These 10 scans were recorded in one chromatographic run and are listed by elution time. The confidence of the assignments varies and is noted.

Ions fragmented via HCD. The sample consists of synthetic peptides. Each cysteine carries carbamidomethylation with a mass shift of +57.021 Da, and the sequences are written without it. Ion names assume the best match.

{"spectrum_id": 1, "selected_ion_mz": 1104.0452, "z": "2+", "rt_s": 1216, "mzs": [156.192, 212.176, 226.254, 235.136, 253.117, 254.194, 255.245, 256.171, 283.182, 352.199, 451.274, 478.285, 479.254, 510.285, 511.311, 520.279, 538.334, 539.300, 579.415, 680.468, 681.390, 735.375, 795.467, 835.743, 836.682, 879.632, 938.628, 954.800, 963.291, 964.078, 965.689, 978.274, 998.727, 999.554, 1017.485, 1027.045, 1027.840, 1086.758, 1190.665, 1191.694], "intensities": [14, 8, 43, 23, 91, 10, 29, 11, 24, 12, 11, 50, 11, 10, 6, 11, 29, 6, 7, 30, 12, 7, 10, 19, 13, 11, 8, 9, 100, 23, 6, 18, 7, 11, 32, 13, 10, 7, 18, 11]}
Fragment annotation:
y4+	478.285
b12+	1017.485
Top candidate: GPGAPASPSASHPQGLDTTPKPH (prob. 0.60) or none of these (prob. 0.40)

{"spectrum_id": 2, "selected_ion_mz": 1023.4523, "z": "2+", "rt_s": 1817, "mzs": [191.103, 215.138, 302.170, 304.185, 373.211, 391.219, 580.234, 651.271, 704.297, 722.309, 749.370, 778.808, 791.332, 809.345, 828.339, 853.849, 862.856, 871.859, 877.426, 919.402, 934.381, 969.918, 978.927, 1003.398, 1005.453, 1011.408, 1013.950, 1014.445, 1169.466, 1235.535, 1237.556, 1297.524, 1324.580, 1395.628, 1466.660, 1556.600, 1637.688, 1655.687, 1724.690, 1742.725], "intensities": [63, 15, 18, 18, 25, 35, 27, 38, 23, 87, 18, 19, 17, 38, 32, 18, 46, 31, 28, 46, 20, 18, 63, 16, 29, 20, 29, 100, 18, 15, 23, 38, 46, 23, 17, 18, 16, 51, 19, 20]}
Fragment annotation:
y2+	191.103
y3+	304.185
y4+	391.219
y8+	749.370
y9+	877.426
y13+	1237.556
y14+	1324.580
y15+	1395.628
y16+	1466.660
b6+	580.234
b7+	651.271
b8+	722.309
b9+	809.345
b11+	1011.408
b13+	1169.466
b14+	1297.524
b17+	1556.600
b18+	1655.687
b19+	1742.725
y4-H2O+	373.211
b8-H2O+	704.297
b9-H2O+	791.332
b18-H2O+	1637.688
b19-H2O+	1724.690
precursor-H2O++	1014.445
int. LT	215.138
int. SLT	302.170
Top candidate: GGSYSQAASSDSAQGSDVSLTA (prob. 0.99)
Modifications: none
Error: +3.9 ppm
Order taken from the database: G1-Q6, S10-D11, S12-A13, G15-D17, T21-A22

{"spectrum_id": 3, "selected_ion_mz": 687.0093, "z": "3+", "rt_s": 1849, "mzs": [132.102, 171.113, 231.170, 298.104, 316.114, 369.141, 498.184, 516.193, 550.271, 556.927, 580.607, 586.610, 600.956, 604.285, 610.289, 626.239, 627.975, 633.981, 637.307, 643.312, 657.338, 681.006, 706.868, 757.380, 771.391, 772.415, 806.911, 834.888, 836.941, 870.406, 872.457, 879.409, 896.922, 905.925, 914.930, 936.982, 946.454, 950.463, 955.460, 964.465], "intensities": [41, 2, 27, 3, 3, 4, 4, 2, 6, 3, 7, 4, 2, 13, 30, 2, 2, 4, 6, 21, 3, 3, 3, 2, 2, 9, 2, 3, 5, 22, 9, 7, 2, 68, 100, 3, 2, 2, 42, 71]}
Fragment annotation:
y1+	132.102
y2+	231.170
y15++	772.415
y16++	836.941
y17++	872.457
y18++	936.982
b3+	316.114
b5+	516.193
b17++	879.409
b18++	914.930
b19++	964.465
b3-H2O+	298.104
b4-H2O+	369.141
b5-H2O+	498.184
b7-H2O+	626.239
b16-H2O++	834.888
b17-H2O++	870.406
b18-H2O++	905.925
b19-H2O++	955.460
precursor-H2O+++	681.006
int. AV	171.113
Top candidate: EGEAEGAETTKRPAVCAAVL (prob. 0.90)
Modifications: only the fixed ones
Error: +0.4 ppm
Order taken from the database: E1-G2, G6-A17

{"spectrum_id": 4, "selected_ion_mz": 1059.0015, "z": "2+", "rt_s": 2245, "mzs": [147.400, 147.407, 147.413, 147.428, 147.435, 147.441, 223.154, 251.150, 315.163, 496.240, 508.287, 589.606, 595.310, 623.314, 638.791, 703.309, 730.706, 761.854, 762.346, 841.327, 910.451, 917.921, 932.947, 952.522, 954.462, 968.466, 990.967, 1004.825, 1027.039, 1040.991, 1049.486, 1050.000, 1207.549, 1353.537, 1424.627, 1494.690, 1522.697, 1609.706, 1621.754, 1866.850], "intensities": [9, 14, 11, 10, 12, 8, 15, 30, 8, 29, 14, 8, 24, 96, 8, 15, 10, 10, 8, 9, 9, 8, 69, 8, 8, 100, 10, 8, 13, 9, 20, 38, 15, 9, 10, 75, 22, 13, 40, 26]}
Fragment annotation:
y4+	496.240
y5+	595.310
y8+	910.451
y13+	1494.690
y14+	1609.706
y17+	1866.850
b2+	251.150
b5+	508.287
b6+	623.314
b11+	1207.549
b14+	1522.697
b14++	761.854
b15+	1621.754
b17++	932.947
b18++	968.466
b12-H2O++	638.791
b13-H2O++	703.309
a2+	223.154
precursor-H2O++	1050.000
Top candidate: HIGSIDPNCNVSEVVKDAY (prob. 0.90)
Modifications: only the fixed ones
Error: -0.5 ppm
Order taken from the database: H1-I2, G3-I5, P7-V11, S12-V14, K16-D17

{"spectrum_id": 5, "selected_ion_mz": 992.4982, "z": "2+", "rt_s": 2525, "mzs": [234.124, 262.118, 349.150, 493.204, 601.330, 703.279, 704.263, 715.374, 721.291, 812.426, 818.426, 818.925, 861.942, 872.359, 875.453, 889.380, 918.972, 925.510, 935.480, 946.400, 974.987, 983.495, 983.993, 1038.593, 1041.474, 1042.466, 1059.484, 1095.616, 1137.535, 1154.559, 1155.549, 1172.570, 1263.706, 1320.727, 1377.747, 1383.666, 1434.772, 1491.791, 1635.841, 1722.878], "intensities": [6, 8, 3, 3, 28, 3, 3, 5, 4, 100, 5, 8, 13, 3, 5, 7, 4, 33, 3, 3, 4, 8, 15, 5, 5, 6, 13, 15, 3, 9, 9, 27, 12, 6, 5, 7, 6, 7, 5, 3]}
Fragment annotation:
y5+	601.330
y6+	715.374
y7+	812.426
y8+	925.510
y9+	1038.593
y10+	1095.616
y12+	1263.706
y13+	1320.727
y14+	1377.747
y15+	1434.772
y16+	1491.791
y18+	1635.841
y18++	818.426
y19+	1722.878
y19++	861.942
y20++	935.480
b2+	262.118
b3+	349.150
b5+	493.204
b9+	721.291
b11+	889.380
b12+	946.400
b13+	1059.484
b14+	1172.570
b16+	1383.666
b19++	875.453
b20++	918.972
b9-H2O+	703.279
b9-NH3+	704.263
b11-NH3+	872.359
b13-H2O+	1041.474
b13-NH3+	1042.466
b14-H2O+	1154.559
b14-NH3+	1155.549
a2+	234.124
precursor-H2O++	983.495
precursor-NH3++	983.993
y18++ M+1	818.925
Top candidate: NFSGSGGGGPAGLLPNPRLSE (prob. 0.99)
Modifications: none
Error: +0.4 ppm
Order taken from the database: G4-S5, P10-A11, P17-L19

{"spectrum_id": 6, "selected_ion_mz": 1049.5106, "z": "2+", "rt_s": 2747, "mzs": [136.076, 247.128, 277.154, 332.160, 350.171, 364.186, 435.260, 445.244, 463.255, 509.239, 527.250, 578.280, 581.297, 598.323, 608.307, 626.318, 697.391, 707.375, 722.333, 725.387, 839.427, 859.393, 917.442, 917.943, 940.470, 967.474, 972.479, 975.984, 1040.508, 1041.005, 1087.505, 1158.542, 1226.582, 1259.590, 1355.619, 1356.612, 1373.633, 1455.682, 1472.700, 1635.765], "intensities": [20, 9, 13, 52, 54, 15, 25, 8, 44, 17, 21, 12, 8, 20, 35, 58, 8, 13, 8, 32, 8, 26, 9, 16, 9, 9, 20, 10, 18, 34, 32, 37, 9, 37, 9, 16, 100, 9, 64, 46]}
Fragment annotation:
y2+	247.128
y5+	578.280
y7+	722.333
y8+	859.393
y9+	972.479
y10+	1087.505
y11+	1158.542
y12+	1259.590
y13+	1373.633
y14+	1472.700
y15+	1635.765
b3+	350.171
b4+	463.255
b5+	626.318
b6+	725.387
b7+	839.427
b8+	940.470
b18++	975.984
y13-H2O+	1355.619
y13-NH3+	1356.612
y14-NH3+	1455.682
b3-H2O+	332.160
b4-H2O+	445.244
b5-H2O+	608.307
b6-H2O+	707.375
b17-H2O++	917.442
b17-NH3++	917.943
b18-NH3++	967.474
a4+	435.260
a5+	598.323
a6+	697.391
precursor-H2O++	1040.508
precursor-NH3++	1041.005
int. YL	277.154
int. SYL	364.186
int. SYLY	527.250
immonium Y	136.076
Top candidate: VSYLYVNTADLHSGPSFVE (prob. 0.99)
Modifications: none
Error: +0.6 ppm
Order taken from the database: V1-Y3, S13-G14, P15-F17

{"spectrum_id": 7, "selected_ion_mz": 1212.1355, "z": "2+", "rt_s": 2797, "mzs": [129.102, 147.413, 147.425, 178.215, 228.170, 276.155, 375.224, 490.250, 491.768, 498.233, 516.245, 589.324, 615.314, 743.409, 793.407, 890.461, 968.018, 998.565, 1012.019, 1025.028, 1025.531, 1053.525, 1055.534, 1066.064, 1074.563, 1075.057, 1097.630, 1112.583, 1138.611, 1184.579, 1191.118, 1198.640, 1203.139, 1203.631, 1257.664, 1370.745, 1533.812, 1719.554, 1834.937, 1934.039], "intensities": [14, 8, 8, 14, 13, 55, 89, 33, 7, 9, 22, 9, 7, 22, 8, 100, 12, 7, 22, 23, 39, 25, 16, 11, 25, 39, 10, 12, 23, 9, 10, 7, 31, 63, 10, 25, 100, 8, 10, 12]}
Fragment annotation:
y2+	276.155
y3+	375.224
y4+	490.250
y5+	589.324
y7+	793.407
y8+	890.461
y9+	1053.525
y18++	1012.019
y19++	1055.534
b10+	998.565
b11+	1097.630
b12+	1257.664
b13+	1370.745
b14+	1533.812
b17+	1834.937
b18+	1934.039
b19++	1025.028
b20++	1074.563
b21++	1138.611
precursor-H2O++	1203.139
precursor-NH3++	1203.631
int. VK	228.170
int. PGFVD	516.245
int. PGFVDV	615.314
b19++ M+1	1025.531
b20++ M+1	1075.057
Top candidate: ISLSPTGVSRVCLYPGFVDVKE (prob. 0.99)
Modifications: only the fixed ones
Error: -0.1 ppm
Order taken from the database: I1-L3, P5-R10, G16-F17

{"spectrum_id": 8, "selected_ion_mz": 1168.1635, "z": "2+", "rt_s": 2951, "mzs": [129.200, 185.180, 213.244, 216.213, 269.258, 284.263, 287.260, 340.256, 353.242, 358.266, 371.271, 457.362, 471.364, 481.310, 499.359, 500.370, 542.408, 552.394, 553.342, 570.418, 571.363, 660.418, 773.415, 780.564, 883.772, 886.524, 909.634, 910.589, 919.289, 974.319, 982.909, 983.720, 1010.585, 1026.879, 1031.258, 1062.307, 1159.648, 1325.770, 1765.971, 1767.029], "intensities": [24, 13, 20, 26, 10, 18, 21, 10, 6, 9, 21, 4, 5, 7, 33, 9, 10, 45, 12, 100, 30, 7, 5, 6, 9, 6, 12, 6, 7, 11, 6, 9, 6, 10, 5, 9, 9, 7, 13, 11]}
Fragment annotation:
y6+	773.415
y15+	1765.971
b10+	1010.585
b5-H2O+	481.310
b6-NH3+	553.342
precursor-NH3++	1159.648
Top candidate: VIASKAPLETPTQLLLRDIQE (prob. 0.60) or none of these (prob. 0.40)

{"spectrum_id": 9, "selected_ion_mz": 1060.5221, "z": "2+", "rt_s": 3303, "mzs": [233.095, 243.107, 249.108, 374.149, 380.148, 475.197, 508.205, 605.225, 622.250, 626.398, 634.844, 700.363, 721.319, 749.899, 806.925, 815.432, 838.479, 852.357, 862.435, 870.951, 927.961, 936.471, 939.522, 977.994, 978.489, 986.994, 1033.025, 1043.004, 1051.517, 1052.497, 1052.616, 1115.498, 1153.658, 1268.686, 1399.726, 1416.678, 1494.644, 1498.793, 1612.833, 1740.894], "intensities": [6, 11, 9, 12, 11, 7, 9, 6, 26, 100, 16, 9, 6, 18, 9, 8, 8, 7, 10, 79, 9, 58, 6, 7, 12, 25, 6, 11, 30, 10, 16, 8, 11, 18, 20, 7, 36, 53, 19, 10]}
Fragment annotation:
y2+	249.108
y3+	380.148
y4+	508.205
y5+	622.250
y6+	721.319
y7+	852.357
y13+	1494.644
b6+	626.398
b8+	838.479
b9+	939.522
b10+	1052.616
b11+	1153.658
b12+	1268.686
b12++	634.844
b13+	1399.726
b13++	700.363
b14+	1498.793
b14++	749.899
b15+	1612.833
b15++	806.925
b16+	1740.894
b16++	870.951
b17++	936.471
b18++	986.994
y5-NH3+	605.225
b16-NH3++	862.435
b17-NH3++	927.961
b18-H2O++	977.994
b18-NH3++	978.489
precursor-H2O++	1051.517
int. MT	233.095
int. NQ	243.107
int. NQM	374.149
int. NQMT	475.197
Top candidate: SGIRVIPDTLTDMVNQMTE (prob. 0.99)
Modifications: none
Error: +0.3 ppm
Order taken from the database: S1-I6, P7-D8

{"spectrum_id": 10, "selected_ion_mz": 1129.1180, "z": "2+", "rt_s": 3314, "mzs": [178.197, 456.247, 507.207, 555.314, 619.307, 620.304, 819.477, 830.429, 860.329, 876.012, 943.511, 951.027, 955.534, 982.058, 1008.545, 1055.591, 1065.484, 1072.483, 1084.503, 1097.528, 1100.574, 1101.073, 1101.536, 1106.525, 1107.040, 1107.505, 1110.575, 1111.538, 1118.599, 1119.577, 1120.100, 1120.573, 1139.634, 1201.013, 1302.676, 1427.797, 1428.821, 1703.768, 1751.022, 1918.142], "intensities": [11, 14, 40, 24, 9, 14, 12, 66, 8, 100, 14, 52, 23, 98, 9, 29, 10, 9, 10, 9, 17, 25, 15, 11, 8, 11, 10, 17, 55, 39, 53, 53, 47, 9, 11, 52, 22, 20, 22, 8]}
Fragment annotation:
y4+	507.207
y7+	830.429
y8+	943.511
y10+	1139.634
y16++	951.027
y17++	1008.545
b8+	955.534
b9+	1118.599
b12+	1427.797
b14++	819.477
b15+	1751.022
b15++	876.012
b17++	982.058
b18++	1055.591
b9-H2O+	1100.574
precursor-H2O++	1120.100
Top candidate: LQDSRNLKYPVLPLLPDFE (prob. 0.99)
Modifications: none
Error: +2.7 ppm
Order taken from the database: L1-Q2, S4-K8, P10-V11, P13-L14, P16-D17